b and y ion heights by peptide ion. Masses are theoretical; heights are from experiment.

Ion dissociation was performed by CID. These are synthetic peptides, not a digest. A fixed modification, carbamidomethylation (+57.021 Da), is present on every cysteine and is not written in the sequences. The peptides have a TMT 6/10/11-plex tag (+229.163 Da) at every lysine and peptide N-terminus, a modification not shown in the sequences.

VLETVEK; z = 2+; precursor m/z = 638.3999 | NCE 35
329.24[60] <b1>; 376.28[67] <y1>;
442.32[40] <b2>; 474.28[1] <y6++>;
505.32[52] <y2>; 571.37[71] <b3>;
604.39[30] <y3>; 672.41[27] <b4>;
705.43[66] <y4>; 771.48[21] <b5>;
834.48[52] <y5>; 900.52[52] <b6>;
947.56[100] <y6>

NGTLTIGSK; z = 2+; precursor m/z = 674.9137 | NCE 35
317.21[2] <y4++>; 344.21[22] <b1>;
376.28[25] <y1>; 401.23[14] <b2>;
463.31[18] <y2>; 474.80[13] <y7++>;
502.28[43] <b3>; 503.31[13] <y8++>;
520.33[100] <y3>; 615.37[38] <b4>;
633.41[46] <y4>; 716.41[49] <b5>;
734.46[56] <y5>; 829.50[30] <b6>;
847.55[31] <y6>; 886.52[12] <b7>;
948.59[13] <y7>; 973.55[11] <b8>;
1005.61[27] <y8>

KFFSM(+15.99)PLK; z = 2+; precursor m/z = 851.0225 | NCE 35
376.28[50] <y1>; 586.41[100] <y3>;
587.43[100] <b1>; 1115.63[50] <b5>

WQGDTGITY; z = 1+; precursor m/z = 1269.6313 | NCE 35
416.25[9] <b1>; 544.31[22] <b2>;
601.33[8] <b3>; 716.36[100] <b4>;
817.40[24] <b5>; 854.39[3] <y8>;
874.43[66] <b6>; 987.51[83] <b7>;
1088.56[53] <b8>

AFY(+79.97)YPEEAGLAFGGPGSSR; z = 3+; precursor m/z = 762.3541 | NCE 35
262.15[4] <y2>; 301.21[4] <b1>;
349.18[11] <y3>; 406.20[1] <y4>;
418.21[1] <y9++>; 448.28[6] <b2>;
474.75[4] <y10++>; 503.26[37] <y5>;
538.78[4] <y12++>; 560.28[65] <y6>;
603.30[11] <y13++>; 617.30[61] <y7>;
667.82[3] <y14++>; 691.31[26] <b3>;
716.35[15] <y15++>; 797.88[11] <y16++>;
835.41[100] <y9>; 854.37[40] <b4>;
919.39[17] <y17++>; 948.49[7] <y10>;
951.42[3] <b5>; 992.93[7] <y18++>;
1005.51[10] <y11>; 1076.55[3] <y12>;
1080.46[14] <b6>; 1209.51[4] <b7>;
1280.54[6] <b8>; 1337.57[4] <b9>;
1450.65[1] <b10>; 1521.69[1] <b11>

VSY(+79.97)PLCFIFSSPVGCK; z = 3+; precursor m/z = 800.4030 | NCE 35
329.24[2] <b1>; 376.28[26] <y1>;
395.23[26] <y5++>; 438.74[14] <y6++>;
482.26[5] <y7++>; 536.31[14] <y2>;
555.79[12] <y8++>; 593.33[39] <y3>;
612.34[7] <y9++>; 659.30[7] <b3>;
685.87[14] <y10++>; 692.40[11] <y4>;
756.35[7] <b4>; 765.89[18] <y11++>;
789.45[100] <y5>; 822.43[2] <y12++>;
869.44[9] <b5>; 876.48[32] <y6>;
963.51[23] <y7>; 1029.47[16] <b6>;
1110.58[14] <y8>; 1176.54[14] <b7>;
1289.62[12] <b8>; 1436.69[4] <b9>;
1610.75[2] <b11>

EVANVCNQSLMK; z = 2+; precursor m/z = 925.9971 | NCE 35
359.21[45] <b1>; 376.28[37] <y1>;
458.28[43] <b2>; 507.32[41] <y2>;
529.32[50] <b3>; 620.40[20] <y3>;
643.36[96] <b4>; 697.36[2] <y10++>;
707.43[46] <y4>; 742.43[65] <b5>;
746.89[2] <y11++>; 835.49[21] <y5>;
902.46[29] <b6>; 949.53[42] <y6>;
1016.50[20] <b7>; 1109.56[100] <y7>;
1144.56[24] <b8>; 1208.63[43] <y8>;
1231.59[16] <b9>; 1322.68[40] <y9>;
1344.68[22] <b10>; 1393.71[50] <y10>;
1475.72[35] <b11>; 1492.78[26] <y11>